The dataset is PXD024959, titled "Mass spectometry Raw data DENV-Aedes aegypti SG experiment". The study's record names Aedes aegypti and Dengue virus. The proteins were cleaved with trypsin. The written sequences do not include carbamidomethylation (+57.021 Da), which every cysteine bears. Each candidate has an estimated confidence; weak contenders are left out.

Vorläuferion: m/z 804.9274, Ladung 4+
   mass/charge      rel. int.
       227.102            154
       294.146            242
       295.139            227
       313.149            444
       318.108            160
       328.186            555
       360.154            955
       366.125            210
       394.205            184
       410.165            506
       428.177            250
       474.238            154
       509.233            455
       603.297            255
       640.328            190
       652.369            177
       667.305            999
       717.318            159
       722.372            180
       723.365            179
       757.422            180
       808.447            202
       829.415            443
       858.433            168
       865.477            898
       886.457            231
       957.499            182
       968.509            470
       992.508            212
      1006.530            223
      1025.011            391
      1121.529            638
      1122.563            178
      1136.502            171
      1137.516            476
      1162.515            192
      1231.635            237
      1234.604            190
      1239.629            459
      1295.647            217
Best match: VLDPNTVFALVNYISFKGKWEKPFEM[+15.9949]K
Chance of being right: 0.90
Mods: oxidation on M26 | Chemical formula: C153H230N34O40S | Calculated mass: 3215.6729 Da | Error: +2.3 ppm | Matched intensity: 37% | Cleavages seen: 9 of 26 | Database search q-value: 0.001 | Precursor neutral mass: 3215.680 Da | Stretches of unproven order: V1-D3, P4-T6, L10-I14, S15-K17, G18-K22, P23-E25, M26-K27
Fragment assignments:
  294.15 y2
  295.14 internal PNT-18
  313.15 internal PNT
  328.19 b3
  428.18 internal DPNT
  640.33 b6
  667.31 y5
  722.37 b7-17
  829.42 y13(2+)
  886.46 b8
  957.50 b9
  1231.64 y10-64
  1239.63 y20(2+)
  1295.65 y10